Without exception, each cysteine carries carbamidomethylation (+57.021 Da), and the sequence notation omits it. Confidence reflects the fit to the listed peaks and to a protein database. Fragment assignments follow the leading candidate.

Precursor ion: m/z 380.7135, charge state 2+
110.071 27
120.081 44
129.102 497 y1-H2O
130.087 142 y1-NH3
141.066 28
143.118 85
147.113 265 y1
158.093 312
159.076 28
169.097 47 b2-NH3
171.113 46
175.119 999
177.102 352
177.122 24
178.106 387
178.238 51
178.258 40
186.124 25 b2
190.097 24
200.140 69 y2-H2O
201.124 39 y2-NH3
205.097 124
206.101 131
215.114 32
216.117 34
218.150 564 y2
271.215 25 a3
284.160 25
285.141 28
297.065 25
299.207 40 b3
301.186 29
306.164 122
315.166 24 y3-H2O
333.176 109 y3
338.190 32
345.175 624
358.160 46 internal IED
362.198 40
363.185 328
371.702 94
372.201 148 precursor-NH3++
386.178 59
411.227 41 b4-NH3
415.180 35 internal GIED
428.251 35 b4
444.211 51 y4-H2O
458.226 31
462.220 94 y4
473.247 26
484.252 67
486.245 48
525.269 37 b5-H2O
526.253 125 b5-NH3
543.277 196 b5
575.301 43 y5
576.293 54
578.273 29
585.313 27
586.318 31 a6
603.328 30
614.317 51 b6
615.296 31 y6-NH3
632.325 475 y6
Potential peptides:
  KGIEDAK	0.99
Modified residues: none
Elemental formula: C32H57N9O12
Calculated monoisotopic mass: 759.4127 Da
Error: -0.3 ppm
Explained intensity: 42%
Bonds covered: 6 of 6
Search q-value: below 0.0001
Source protein: Small ribosomal subunit protein uS5 (rpsE, Q2RFR4)
Measured neutral mass: 759.412 Da
Order not fixed by the main ion series: none

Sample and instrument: In terms of species, the sample is from Moorella thermoacetica ATCC 39073. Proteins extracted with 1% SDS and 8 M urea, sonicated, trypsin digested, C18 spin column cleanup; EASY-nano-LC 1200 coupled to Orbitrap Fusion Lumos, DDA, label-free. Experimental condition: strain: ATCC 39073. Digestion of the proteins employed trypsin. Which instrument and fragmentation? Orbitrap Fusion Lumos and HCD.